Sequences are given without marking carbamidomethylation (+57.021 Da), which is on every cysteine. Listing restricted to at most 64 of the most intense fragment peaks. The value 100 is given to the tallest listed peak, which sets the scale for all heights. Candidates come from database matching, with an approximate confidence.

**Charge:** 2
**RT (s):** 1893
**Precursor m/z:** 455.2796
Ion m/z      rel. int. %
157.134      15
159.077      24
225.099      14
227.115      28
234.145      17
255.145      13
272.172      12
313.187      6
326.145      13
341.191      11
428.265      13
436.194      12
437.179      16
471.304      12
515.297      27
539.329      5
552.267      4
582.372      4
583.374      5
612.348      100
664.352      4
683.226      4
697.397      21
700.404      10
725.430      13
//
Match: LAIPKDPR
Reliability: 98%
Modifications: none
Formula: C41H72N12O11
Calculated monoisotopic mass: 908.5444 Da
Precursor error: +0.3 ppm
Matched intensity: 45%
From protein: Protein c-ets-1-B isoform X1 (LOC106581098, A0ABM3DLY5)
Organism: Salmo salar
Order not fixed by the main ion series: L1-A2, K5-D6, P7-R8
Marked peaks:
  157.134 a2
  255.145 y2-NH3
  272.172 y2
  515.297 y4
  612.348 y5
  725.430 y6

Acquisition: The sample comes from Salmo salar. Conditions of this sample: material: blood plasma. Protease: trypsin. The peptides were measured on Q Exactive.